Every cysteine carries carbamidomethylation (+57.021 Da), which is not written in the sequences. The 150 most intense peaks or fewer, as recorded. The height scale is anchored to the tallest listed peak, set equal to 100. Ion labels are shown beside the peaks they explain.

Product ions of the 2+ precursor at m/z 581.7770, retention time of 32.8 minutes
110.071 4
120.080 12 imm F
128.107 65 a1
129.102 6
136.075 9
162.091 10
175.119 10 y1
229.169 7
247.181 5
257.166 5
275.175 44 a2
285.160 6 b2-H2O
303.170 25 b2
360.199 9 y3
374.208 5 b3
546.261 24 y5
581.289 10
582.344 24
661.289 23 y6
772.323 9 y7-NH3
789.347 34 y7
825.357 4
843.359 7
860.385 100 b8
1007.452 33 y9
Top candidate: (+42.01)-IFAQDGEGQR
Conf.: 99%
Runners-up: none in contention
Mods: acetylation on the N-terminus | Error: -1.7 ppm | Matched intensity: 81% | Protein: Filamin-B (FLNB, O75369) | Residues: 682-691 | Observed mass: 1161.539 Da | Stretches of unproven order: G6-E7

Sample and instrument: The sample material stems from Homo sapiens. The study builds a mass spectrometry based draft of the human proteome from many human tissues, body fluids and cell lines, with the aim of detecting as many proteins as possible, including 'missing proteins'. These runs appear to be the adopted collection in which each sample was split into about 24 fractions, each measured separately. Protein digestion was performed with trypsin. Fragmentation was carried out by HCD.